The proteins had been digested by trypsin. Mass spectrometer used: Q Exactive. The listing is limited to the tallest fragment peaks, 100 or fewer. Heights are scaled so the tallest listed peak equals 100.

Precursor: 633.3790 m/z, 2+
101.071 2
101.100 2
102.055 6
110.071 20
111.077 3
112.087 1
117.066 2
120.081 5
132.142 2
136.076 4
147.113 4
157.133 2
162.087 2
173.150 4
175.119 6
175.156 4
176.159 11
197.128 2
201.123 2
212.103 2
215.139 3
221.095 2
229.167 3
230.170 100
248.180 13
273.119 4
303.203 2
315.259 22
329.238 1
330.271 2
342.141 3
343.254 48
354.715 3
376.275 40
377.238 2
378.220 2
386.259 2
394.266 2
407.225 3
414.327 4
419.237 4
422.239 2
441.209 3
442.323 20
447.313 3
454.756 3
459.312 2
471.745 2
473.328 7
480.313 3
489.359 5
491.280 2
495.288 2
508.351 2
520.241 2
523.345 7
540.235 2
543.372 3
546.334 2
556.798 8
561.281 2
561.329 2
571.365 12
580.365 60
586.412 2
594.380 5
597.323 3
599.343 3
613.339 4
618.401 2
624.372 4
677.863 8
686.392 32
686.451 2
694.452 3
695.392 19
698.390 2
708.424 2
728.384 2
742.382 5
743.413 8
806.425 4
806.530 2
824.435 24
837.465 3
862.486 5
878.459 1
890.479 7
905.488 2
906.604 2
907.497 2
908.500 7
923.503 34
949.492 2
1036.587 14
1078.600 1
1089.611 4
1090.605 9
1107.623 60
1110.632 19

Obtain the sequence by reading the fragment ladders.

Precursor m/z = 633.3790, charge = 2+, neutral mass = 1264.743 Da.

y series read C-terminus first; origin at water plus a proton (19.018):
y1 376.275: +357.257 = K(+229.16)
y2 523.345: +147.070 = F
y3 580.365: +57.020 = G
y4 695.392: +115.027 = D
y5 824.435: +129.043 = E
y6 923.503: +99.068 = V
The last y ion falls 342.25 short of MH+, which corresponds to L/I with the terminal +229.16

The b series goes from the N-terminus, and its starting value is a proton (1.007):
b1 343.254: +342.247 = L/I with the terminal +229.16
b2 442.323: +99.069 = V
b3 571.365: +129.042 = E
b4 686.392: +115.027 = D
b5 743.413: +57.021 = G
b6 890.479: +147.066 = F
Between the last b ion and the whole peptide (MH+ - H2O): 357.26 = K(+229.16)

Sequence matched: [+229.1629]-LVEDGFK[+229.1629] (theoretical mass 1264.743 Da). The mass differences alone cannot distinguish L from I.

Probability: 99%
Matched peaks: 102.055 -> E immonium, 120.081 -> F immonium, 230.170 -> tag ion, 315.259 -> a_1, 343.254 -> b_1, 376.275 -> y_1, 414.327 -> a_2, 442.323 -> b_2, 523.345 -> y_2, 543.372 -> a_3, 571.365 -> b_3, 580.365 -> y_3, 624.372 -> p-18^2+, 686.392 -> b_4, 695.392 -> y_4, 743.413 -> b_5, 806.425 -> y_5-18, 824.435 -> y_5, 862.486 -> a_6, 890.479 -> b_6, 905.488 -> y_6-18, 923.503 -> y_6